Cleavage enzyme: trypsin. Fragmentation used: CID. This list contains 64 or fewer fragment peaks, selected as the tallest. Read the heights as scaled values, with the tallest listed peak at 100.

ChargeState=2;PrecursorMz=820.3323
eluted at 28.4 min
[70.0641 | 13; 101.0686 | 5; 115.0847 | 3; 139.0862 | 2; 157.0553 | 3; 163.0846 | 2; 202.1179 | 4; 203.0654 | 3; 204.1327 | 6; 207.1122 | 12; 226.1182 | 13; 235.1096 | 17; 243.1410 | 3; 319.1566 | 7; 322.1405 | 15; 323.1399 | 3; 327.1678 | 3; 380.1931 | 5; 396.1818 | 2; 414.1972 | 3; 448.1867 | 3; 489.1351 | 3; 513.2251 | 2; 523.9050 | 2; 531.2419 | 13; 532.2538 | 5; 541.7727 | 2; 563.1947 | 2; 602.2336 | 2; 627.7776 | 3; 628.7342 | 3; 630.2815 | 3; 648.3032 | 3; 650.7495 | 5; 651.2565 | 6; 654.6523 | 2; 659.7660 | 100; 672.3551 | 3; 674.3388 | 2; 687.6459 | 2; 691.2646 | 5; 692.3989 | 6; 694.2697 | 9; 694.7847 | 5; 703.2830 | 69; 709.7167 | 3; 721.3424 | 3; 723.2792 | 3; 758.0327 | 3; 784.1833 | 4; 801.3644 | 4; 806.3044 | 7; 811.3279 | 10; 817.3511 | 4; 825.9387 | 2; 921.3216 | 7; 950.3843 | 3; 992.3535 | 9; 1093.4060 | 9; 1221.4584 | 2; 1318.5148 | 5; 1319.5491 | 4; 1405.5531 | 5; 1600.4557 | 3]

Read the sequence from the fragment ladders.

The 2+ precursor at m/z 820.3323 corresponds to a neutral mass of 1638.650 Da.

y ladder, read from the C-terminal end, beginning with water plus a proton (19.018):
y2 204.1327: +185.1149 = a gap consistent with G + K
y3 319.1566: +115.0239 = D
y5 531.2419: +212.0853 = a gap consistent with D + P
y6 691.2646: +160.0227 = C(+57.02)
y7 806.3044: +115.0398 = D
y8 921.3216: +115.0172 = D
y9 992.3535: +71.0319 = A
y10 1093.4060: +101.0525 = T
y11 1221.4584: +128.0524 = Q
y12 1318.5148: +97.0564 = P
y13 1405.5531: +87.0383 = S
MH+ minus the last y ion: 234.10 = a gap consistent with A + Y, or F + S, or H + P

b ladder, starting at 1.007 for a proton, read from the N-terminus:
b2 235.1096: +234.1023 = a gap consistent with A + Y, or F + S, or H + P
b3 322.1405: +87.0309 = S
b(n) 648.3032: +326.1627 = residues not identified by this step

The steps fix (234.1023 Da)SPQTADDC[Carbamidomethyl](212.0853 Da)D(185.1149 Da), where a mass stands for residues that they leave open.

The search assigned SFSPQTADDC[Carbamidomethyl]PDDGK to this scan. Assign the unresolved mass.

The gap of 234.1023 is SF, calculated 234.100.
The gap of 212.0853 is PD, calculated 212.080.
The gap of 185.1149 is GK, calculated 185.116.
Its calculated mass is 1638.647 Da, and the precursor gives 1638.650.

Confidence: 99%
What each peak is: y2+ (204.13), y3+ (319.16), y5+ (531.24), y6+ (691.26), y7+ (806.30), y8+ (921.32), y9+ (992.35), y10+ (1093.41), y11+ (1221.46), y12+ (1318.51), y12++ (659.77), y13+ (1405.55), y13++ (703.28), b2+ (235.11), b3+ (322.14), b6+ (648.30), y5-H2O+ (513.23), y11-H2O++ (602.23), y12-H2O++ (650.75), y12-NH3++ (651.26), y13-H2O++ (694.27), b6-H2O+ (630.28), b8-NH3+ (817.35), a2+ (207.11), precursor-H2O++ (811.33), int PQ (226.12), int PQT (327.17), int SPQT (414.20), immonium P (70.06)